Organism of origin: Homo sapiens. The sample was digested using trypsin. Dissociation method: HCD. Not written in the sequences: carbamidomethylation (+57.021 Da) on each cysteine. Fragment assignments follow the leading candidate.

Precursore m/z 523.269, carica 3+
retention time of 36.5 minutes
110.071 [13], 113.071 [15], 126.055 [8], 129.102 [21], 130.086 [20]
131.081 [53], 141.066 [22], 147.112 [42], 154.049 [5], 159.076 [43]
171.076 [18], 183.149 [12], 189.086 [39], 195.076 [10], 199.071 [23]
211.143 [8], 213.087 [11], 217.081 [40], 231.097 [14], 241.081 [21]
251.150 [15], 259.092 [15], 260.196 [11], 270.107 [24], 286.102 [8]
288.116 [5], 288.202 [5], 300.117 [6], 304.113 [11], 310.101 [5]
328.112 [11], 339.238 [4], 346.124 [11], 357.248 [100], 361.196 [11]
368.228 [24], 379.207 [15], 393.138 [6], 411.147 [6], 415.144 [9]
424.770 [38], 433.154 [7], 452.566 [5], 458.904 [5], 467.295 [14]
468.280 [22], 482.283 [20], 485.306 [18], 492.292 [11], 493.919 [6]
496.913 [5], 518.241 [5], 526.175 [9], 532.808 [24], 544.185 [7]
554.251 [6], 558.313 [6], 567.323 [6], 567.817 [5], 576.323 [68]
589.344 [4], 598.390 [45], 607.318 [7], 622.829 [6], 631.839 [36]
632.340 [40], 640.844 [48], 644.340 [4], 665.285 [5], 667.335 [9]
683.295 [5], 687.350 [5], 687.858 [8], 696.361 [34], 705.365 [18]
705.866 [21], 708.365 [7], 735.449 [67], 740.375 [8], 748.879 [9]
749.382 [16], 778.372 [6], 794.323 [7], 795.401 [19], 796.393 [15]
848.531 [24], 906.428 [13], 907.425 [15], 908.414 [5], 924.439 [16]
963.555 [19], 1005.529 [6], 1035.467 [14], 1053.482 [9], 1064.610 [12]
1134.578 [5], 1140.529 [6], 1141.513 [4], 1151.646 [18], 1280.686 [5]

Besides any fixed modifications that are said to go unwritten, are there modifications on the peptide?
Yes. The peptide carries the following: deamidation on Q3.

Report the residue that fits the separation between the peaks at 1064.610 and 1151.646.
For a gap of 87.036, the match is serine (S), with residue mass 87.032.

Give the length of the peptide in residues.
14 residues.

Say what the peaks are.
147.112  y1 +K
260.196  y2 +L
357.248  y3 +P
485.306  y4 +Q
598.390  y5 +L
735.449  y6 +H
368.228  y6^2
848.531  y7 +I
424.770  y7^2
963.555  y8 +D
482.283  y8^2
1064.610  y9 +T
532.808  y9^2
1151.646  y10 +S
576.323  y10^2
1280.686  y11 +E
640.844  y11^2
705.365  y12^2 +Q[+0.9840]
748.879  y13^2 +S
159.076  b2 +AS
288.116  b3 +Q[+0.9840]
129.102  y1-18
130.086  y1-17
339.238  y3-18
467.295  y4-18
468.280  y4-17
567.323  y10-18^2
631.839  y11-18^2
696.361  y12-18^2
141.066  b2-18
270.107  b3-18
131.081  a2
171.076  int. ST-18
183.149  int. PL-28
189.086  int. ST
199.071  int. SQ[+0.9840]-18
211.143  int. PL
217.081  int. SQ[+0.9840]
231.097  int. Q[+0.9840]E-28
241.081  int. Q[+0.9840]E-18
251.150  int. IH
259.092  int. Q[+0.9840]E
286.102  int. STD-18
304.113  int. STD
328.112  int. SQ[+0.9840]E-18
346.124  int. SQ[+0.9840]E
379.207  int. HLQ
433.154  int. SQ[+0.9840]ES
492.292  int. IHLQ
110.071  immonium H
632.340  y11-18^2 iso1
705.866  y12^2 iso1
749.382  y13^2 iso1

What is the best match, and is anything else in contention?
ASQ[+0.9840]ESTDIHLQPLK
Reliability: 0.99

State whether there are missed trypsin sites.
No, none.

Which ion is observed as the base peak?
The signal at m/z 357.248 is annotated y3: the last 3 residues (PLK), charge 1+.

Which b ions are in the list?
b2 and b3.

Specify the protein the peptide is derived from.
Zinc finger protein 397 (ZNF397, Q8NF99), residues 158 to 171.